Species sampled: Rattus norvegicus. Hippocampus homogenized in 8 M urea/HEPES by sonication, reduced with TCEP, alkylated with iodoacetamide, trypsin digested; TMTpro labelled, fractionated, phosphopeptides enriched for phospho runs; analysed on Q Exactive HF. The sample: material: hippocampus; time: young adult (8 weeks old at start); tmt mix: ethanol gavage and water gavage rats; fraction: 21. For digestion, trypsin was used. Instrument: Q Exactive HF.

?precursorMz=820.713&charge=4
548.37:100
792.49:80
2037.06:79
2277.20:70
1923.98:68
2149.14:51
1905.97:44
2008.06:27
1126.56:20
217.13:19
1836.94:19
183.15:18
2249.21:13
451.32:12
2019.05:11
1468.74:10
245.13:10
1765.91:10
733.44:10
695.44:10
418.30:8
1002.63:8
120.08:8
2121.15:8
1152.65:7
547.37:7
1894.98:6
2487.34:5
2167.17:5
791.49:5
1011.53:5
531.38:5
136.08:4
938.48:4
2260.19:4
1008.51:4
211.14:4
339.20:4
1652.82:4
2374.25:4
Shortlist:
#1 [+304.2071]-LLSDYDDWRPSLASLLQPIPFPK[+304.2071] - confident
PTMs: a TMTpro tag on the N-terminus and a TMTpro tag on K23; Formula: C142[13C]14H241N31[15N]4O41; Theoretical neutral mass: 3278.8200 Da; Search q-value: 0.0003; Order taken from the database: S3-D4, Y5-D6, W8-R9, P10-S11, L16-Q17, P18-I19
Matched peaks: y2 548.37 | y4 792.49 | b15 2037.06 | b14 1923.98 | b14-H2O 1905.97 | b7 1126.56 | int PF-CO 217.13 | b13 1836.94 | int PI-CO 183.15 | y1 451.32 | b15-H2O 2019.05 | b9 1468.74 | int PF 245.13 | b12 1765.91 | b4 733.44 | y3 695.44 | b1 418.30 | y6 1002.63 | imm(F) 120.08 | b6 1011.53 | b2 531.38 | imm(Y) 136.08 | b17-H2O 2260.19 | int PI 211.14 | int LQP 339.20 | b11 1652.82